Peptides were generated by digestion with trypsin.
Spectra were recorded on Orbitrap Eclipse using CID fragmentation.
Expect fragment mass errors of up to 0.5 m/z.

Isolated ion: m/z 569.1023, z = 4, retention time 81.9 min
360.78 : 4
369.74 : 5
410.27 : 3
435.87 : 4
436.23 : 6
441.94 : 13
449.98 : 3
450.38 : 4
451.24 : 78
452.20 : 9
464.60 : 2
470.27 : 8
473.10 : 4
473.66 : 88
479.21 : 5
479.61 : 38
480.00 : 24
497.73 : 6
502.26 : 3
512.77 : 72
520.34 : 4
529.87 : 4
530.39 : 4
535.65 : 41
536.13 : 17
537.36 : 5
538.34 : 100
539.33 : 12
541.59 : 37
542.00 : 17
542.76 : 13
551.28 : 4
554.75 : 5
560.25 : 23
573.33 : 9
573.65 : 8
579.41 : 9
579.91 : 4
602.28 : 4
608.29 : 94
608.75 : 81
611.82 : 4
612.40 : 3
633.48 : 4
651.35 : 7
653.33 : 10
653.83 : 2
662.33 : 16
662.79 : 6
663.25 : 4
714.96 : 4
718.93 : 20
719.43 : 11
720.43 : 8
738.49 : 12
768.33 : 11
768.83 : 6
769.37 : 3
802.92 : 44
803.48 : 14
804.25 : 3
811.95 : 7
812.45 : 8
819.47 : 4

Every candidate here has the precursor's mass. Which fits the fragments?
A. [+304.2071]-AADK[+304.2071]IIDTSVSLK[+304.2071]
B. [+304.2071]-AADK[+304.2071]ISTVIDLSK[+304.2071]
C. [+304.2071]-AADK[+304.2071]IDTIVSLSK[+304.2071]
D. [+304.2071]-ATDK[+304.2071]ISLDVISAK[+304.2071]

It is C, [+304.2071]-AADK[+304.2071]IDTIVSLSK[+304.2071].

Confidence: very high
Assignments: y1 = 451.24, y1 iso1 = 452.20, y2 = 538.34, y2 iso1 = 539.33, y3 = 651.35, b7-H2O++ = 653.33, b7++ = 662.33, b8++ = 718.93, y4 = 738.49, b9++ = 768.33